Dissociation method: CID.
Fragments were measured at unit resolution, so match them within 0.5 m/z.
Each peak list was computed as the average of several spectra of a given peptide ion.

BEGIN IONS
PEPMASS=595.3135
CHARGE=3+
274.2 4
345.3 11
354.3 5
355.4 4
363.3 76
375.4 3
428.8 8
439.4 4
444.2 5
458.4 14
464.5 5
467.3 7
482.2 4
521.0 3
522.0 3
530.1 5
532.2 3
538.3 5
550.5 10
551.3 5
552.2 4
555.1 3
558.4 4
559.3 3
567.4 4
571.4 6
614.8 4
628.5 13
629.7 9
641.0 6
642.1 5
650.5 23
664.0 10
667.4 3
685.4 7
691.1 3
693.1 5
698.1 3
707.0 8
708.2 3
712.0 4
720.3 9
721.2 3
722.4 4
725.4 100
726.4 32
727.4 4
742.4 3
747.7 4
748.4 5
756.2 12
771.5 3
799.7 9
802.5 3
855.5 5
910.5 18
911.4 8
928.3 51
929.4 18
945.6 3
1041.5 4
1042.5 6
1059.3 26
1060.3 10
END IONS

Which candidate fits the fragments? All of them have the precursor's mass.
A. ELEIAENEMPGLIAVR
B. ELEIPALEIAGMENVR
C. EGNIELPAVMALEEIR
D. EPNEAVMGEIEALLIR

Answer: A
Matched b and y ions stand at 17 for A, 4 for B, 3 for C and 2 for D.

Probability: 99%
Peak identities:
- 274.2: y2
- 345.3: y3
- 363.3: y7++
- 428.8: y8++
- 458.4: y4
- 467.3: b4-H2O
- 538.3: b5-H2O
- 550.5: y10++
- 571.4: y5
- 628.5: y6
- 650.5: y12++
- 664.0: b12++
- 667.4: b6-H2O
- 685.4: b6
- 707.0: y13++
- 720.3: b13++
- 725.4: y7
- 726.4: y7 isotope
- 756.2: b14++
- 910.5: b8-H2O
- 911.4: b8-H2O isotope
- 928.3: b8
- 929.4: b8 isotope
- 1041.5: b9-H2O
- 1042.5: b9-NH3